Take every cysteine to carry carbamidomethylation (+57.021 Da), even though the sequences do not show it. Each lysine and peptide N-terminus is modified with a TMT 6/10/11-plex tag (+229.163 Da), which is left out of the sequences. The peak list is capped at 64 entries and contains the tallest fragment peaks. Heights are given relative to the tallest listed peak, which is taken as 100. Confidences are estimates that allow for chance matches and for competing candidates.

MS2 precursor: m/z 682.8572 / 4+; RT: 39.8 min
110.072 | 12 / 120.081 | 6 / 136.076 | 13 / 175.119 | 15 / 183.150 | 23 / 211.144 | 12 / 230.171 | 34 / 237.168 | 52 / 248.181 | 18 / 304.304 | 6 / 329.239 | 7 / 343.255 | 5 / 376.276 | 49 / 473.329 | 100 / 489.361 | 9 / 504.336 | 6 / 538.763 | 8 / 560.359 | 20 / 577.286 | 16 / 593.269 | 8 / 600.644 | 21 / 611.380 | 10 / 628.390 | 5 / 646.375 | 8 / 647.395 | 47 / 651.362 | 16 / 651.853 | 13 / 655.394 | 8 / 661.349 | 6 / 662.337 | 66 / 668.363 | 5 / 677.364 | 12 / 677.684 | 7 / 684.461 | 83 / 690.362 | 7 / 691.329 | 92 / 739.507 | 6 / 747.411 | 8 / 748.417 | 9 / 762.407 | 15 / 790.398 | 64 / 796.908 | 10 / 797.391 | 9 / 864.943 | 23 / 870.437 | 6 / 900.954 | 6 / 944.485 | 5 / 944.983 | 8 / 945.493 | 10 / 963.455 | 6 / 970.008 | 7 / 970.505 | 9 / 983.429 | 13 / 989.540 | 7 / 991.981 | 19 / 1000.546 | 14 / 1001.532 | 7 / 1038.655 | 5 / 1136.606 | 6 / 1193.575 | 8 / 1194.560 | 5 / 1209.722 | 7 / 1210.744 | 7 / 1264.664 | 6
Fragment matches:
| m/z | ion |
|---|---|
| 110.072 | immonium H |
| 120.081 | immonium F |
| 183.150 | internal-PL-CO |
| 211.144 | internal-PL |
| 230.171 | tag ion |
| 237.168 | y(2) 2+ |
| 376.276 | y(1) |
| 473.329 | y(2) |
| 560.359 | y(3) |
| 577.286 | b(3) |
| 593.269 | internal-PETHQ |
| 647.395 | y(4) |
| 691.329 | b(4) |
| 762.407 | a(5) |
| 790.398 | b(5) |
| 796.908 | b(12) 2+ |
| 864.943 | y(14) 2+ |
| 870.437 | b(13) 2+ |
| 970.008 | y(16) 2+ |
| 970.505 | y(16) 2+ iso1 |
| 989.540 | y(8) |
| 991.981 | b(16) 2+ |
| 1000.546 | b(7) |
| 1136.606 | y(9) |
| 1264.664 | y(10) |
Candidate sequences:
1. MSENVPLPETHQFGEGVSSPK | 99%
Formula: C114[13C]8H192N28[15N]2O38S | Mass error: +2.0 ppm | Explained intensity: 58% | Backbone bonds with an ion: 12 of 20 | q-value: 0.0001 | Precursor neutral mass: 2727.400 Da | Order not shown by the fragments: M1-E3, P6-L7, P8-H11, G14-G16

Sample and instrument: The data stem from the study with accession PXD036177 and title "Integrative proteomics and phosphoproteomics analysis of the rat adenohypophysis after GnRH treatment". Source species: Rattus norvegicus. Experimental condition: material: adenohypophysis; multiplexed conditions: negative control and GnRH (gonadorelin) treated. The proteins underwent trypsin digestion. Spectra were acquired by HCD fragmentation; the instrument was Q Exactive HF.